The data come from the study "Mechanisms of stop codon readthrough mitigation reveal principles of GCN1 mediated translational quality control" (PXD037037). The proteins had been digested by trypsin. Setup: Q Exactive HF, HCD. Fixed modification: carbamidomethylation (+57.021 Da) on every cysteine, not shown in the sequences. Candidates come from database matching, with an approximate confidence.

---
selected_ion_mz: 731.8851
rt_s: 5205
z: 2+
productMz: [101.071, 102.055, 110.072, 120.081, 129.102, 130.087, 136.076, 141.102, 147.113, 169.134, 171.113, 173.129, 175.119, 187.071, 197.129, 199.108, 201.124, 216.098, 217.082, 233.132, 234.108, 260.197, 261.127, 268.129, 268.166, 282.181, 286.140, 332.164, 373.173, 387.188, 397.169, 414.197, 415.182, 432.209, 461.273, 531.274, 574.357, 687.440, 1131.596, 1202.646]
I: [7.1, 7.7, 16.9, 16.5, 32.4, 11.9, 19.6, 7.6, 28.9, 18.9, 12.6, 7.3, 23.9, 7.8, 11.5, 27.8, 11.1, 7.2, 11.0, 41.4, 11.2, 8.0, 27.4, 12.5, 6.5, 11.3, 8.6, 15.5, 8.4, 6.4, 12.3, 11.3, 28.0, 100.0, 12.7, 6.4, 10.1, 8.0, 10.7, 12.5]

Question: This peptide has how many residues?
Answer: Its length is 13 residues.

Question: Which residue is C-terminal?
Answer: The residue is lysine (K).

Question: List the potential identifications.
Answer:
  M[+15.9949]LASNEQVINSLK (very high)

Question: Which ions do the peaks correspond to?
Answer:
- a2, 233.132
- y1-H2O, 129.102
- y1, 147.113
- b2, 261.127
- b3, 332.164
- y4, 461.273
- y11, 1202.646
- y1-NH3, 130.087
- b2-CH4SO, 197.129
- y10, 1131.596
- y5, 574.357
- y2, 260.197
- Imm-E, 102.055
- Imm-Q, 101.071
- b3-CH4SO, 268.166

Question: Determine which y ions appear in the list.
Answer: y1, y2, y4, y5, y10 and y11.

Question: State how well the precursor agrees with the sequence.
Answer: The error is +4.0 ppm relative to the theoretical m/z of 731.8821.

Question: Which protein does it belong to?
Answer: Isoform a of Allophagy receptor allo-1 (allo-1, Q9U389-2, Caenorhabditis elegans), residues 362 to 374.